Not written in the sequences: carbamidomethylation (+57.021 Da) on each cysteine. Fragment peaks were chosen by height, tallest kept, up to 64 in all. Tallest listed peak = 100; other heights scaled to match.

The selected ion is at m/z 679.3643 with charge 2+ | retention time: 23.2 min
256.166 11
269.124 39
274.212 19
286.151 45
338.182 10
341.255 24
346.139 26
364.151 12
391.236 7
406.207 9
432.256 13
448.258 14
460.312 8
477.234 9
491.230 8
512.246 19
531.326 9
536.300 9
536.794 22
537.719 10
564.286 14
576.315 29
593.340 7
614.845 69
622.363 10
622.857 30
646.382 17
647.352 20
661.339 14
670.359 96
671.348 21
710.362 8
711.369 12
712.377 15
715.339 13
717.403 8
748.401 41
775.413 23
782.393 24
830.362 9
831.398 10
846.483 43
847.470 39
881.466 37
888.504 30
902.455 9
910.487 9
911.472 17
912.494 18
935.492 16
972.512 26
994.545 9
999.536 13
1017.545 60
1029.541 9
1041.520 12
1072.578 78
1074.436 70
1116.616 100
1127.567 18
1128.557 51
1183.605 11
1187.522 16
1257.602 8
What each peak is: 593.340 is y(5), 846.483 is y(8) +GPV, 1072.578 is y(10) +PE, 536.794 is y(10)++, 614.845 is y(11)++ +R, 286.151 is b(2) +ER, 512.246 is b(4) +PE, 935.492 is b(9), 1183.605 is b(11) +FT, 406.207 is y(3)-NH3, 576.315 is y(5)-NH3, 269.124 is b(2)-NH3, 670.359 is prec-H2O++
Possible identities:
1. ERPEGPVGLFTR - 99%
PTMs: none
Formula: C60H96N18O18
Share of listed intensity explained: 32%
Bond coverage: 6 of 11
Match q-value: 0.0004
Probably mixed in: LKVELEGETIVK [z=2] - 341.255 is b(3), 460.312 is y(4), 888.504 is y(8), 999.536 is b(9), 1017.545 is y(9), 1116.616 is y(10)

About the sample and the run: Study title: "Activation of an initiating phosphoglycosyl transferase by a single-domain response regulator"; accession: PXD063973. Organism of origin: Myxococcus xanthus DK 1622. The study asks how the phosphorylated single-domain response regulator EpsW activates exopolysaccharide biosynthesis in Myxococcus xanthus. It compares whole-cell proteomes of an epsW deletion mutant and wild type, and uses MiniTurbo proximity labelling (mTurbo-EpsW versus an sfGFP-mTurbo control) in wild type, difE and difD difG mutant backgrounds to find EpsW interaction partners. Sample conditions: strain: DK1622 background; material: cells. The digesting enzyme was trypsin. How were the spectra acquired? On Orbitrap Exploris 480, using HCD.